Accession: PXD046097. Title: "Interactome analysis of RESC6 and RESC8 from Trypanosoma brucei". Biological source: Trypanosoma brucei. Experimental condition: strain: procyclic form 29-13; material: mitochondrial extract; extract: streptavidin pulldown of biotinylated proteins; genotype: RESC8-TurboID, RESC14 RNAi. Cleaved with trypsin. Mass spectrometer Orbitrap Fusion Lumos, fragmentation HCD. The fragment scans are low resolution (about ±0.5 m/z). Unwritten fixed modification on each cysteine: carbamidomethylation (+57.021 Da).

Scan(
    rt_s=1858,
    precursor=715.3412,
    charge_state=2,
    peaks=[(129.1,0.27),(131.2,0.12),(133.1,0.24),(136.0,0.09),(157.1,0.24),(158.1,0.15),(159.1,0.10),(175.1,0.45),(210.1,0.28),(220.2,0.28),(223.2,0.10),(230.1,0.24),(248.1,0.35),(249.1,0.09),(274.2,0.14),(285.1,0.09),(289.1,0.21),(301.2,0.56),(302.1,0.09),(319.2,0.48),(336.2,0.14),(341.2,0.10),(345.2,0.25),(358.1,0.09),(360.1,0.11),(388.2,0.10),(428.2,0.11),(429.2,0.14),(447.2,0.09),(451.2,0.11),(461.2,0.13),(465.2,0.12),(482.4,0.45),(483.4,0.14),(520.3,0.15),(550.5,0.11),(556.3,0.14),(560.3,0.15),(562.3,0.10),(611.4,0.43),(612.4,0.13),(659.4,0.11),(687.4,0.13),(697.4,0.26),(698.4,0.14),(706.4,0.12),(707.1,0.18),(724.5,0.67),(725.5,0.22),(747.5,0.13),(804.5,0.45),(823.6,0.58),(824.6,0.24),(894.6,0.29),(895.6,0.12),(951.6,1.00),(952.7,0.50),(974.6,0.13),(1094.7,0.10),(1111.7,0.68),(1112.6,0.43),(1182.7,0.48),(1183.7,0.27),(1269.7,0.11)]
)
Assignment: CSACGAVIEHAVR - very strong
Mods: only the fixed ones
Theoretical neutral mass: 1428.6602 Da
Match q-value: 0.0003
Order taken from the database: none
Fragment annotation: 133.1 [a1], 157.1 [y1-H2O], 175.1 [y1], 220.2 [a2], 230.1 [b2-H2O], 248.1 [b2], 274.2 [y2], 301.2 [b3-H2O], 319.2 [b3], 345.2 [y3], 451.2 [a4], 461.2 [b4-H2O], 482.4 [y4], 483.4 [y4+i], 556.3 [y10^2], 611.4 [y5], 612.4 [y5+i], 724.5 [y6], 725.5 [y6+i], 823.6 [y7], 824.6 [y7+i], 894.6 [y8], 895.6 [y8+i], 951.6 [y9], 952.7 [y9+i], 1111.7 [y10], 1112.6 [y10+i], 1182.7 [y11], 1183.7 [y11+i], 1269.7 [y12]